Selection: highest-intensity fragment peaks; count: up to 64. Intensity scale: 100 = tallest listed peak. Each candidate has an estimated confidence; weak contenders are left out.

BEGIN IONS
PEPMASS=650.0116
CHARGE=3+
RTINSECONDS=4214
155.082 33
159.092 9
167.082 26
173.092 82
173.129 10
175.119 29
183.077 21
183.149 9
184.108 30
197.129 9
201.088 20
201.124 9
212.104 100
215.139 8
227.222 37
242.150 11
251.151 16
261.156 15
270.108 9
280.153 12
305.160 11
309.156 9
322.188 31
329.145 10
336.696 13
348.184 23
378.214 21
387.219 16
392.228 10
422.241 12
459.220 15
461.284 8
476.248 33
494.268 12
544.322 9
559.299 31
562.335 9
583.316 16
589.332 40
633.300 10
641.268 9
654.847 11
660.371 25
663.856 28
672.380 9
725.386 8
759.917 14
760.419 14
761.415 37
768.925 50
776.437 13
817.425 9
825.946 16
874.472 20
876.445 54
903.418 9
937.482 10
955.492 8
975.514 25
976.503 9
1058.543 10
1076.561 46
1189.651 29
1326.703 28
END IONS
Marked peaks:
y2: 261.156
y4: 476.248
y5: 589.332
y6: 660.371
y7: 761.415
y8: 876.445
y9: 975.514
y10: 1076.561
y11: 1189.651
y12: 1326.703
y12++: 663.856
y14++: 768.925
y15++: 825.946
y16++: 874.472
y16+++: 583.316
b2: 201.088
y4-NH3: 459.220
y10-H2O: 1058.543
y12-H2O++: 654.847
y14-H2O++: 759.917
y14-NH3++: 760.419
b2-H2O: 183.077
a2: 173.092
TV-CO internal: 173.129
PN-CO internal: 184.108
LT-H2O internal: 197.129
TV internal: 201.124
PN internal: 212.104
LT internal: 215.139
LQ internal: 242.150
IH internal: 251.151
PNP internal: 309.156
PNPI internal: 422.241
PNPIH internal: 559.299
PIHLT internal: 562.335
PNPIHL internal: 672.380
Proposed sequence: EAPNPIHLTVDTALQSNK
Certainty: 99%
Lower-ranked matches: n/a
Modified residues: none | Cleavages seen: 13 of 17 | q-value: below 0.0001 | Protein's organism: Danio rerio | Residues whose order the peaks leave open: E1-A2, P5-I6, Q15-S16, N17-K18

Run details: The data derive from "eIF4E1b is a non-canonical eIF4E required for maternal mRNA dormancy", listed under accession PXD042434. Sample source (organism): Danio rerio. The sample was digested using trypsin. Fragmented by HCD.